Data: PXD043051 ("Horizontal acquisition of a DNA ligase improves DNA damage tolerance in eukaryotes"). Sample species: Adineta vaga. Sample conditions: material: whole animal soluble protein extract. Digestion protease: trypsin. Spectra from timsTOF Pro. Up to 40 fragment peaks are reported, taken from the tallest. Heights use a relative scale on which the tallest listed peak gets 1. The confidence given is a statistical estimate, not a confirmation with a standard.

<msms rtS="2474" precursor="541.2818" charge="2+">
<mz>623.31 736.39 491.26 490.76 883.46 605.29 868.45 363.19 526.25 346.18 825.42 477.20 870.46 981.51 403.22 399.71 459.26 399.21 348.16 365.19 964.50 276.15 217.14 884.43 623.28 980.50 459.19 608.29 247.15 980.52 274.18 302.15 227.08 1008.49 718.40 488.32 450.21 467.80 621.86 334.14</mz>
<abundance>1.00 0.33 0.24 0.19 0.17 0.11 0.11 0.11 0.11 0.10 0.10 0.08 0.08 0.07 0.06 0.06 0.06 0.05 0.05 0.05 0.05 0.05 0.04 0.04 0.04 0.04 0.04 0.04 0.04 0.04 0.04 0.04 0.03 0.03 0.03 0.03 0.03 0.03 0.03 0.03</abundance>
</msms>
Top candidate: TPFIPYSEK
Confidence: 99%
Close rivals: n/a
Mods: none
Molecular formula: C52H76N10O15
Calculated mass: 1080.5492 Da
Error: -0.1 ppm
Intensity explained: 62%
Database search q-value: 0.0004
Interpreted peaks: {"623.31": "y5", "736.39": "y6", "490.76": "y8 2+", "883.46": "y7", "605.29": "y5-H2O", "363.19": "y3", "526.25": "y4", "346.18": "b3", "477.20": "PYSE internal", "459.26": "b4", "348.16": "PYS internal", "276.15": "y2", "980.50": "y8"}